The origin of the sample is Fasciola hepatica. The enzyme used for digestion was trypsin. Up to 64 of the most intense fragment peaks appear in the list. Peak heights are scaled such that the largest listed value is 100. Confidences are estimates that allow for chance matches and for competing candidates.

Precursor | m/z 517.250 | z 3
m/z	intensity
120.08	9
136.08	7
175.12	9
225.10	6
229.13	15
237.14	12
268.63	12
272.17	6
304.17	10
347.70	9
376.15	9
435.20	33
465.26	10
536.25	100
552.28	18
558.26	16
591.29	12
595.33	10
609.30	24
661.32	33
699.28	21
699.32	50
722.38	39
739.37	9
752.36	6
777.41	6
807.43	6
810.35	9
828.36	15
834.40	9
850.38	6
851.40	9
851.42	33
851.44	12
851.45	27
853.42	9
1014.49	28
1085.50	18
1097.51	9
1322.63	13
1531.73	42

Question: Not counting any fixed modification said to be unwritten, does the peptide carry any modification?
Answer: No, none.

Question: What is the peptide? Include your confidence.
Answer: DIVHSGLEYTMER
Probability correct: 0.99

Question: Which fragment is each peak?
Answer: 136.08 = immonium Y; 175.12 = y(1); 225.10 = HS internal; 268.63 = y(4)++; 435.20 = y(3); 536.25 = y(4); 552.28 = b(5); 558.26 = b(10)++; 591.29 = b(6)-H2O; 609.30 = b(6); 661.32 = y(11)++; 699.32 = y(5); 722.38 = b(7); 810.35 = y(6)-H2O; 828.36 = y(6); 851.42 = b(8); 1014.49 = b(9); 1085.50 = y(9); 1097.51 = b(10)-H2O

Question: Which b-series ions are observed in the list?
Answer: b5, b6, b7, b8, b9 and b10.

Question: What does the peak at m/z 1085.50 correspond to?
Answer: The peak at m/z 1085.50 is assigned to y(9), which represents the last 9 residues (SGLEYTMER), charge 1+.

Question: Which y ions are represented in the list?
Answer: y1, y3, y4, y5, y6, y9 and y11.

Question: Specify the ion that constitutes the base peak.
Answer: Assignment for m/z 536.25: y(4), i.e. the last 4 residues (TMER), charge 1+.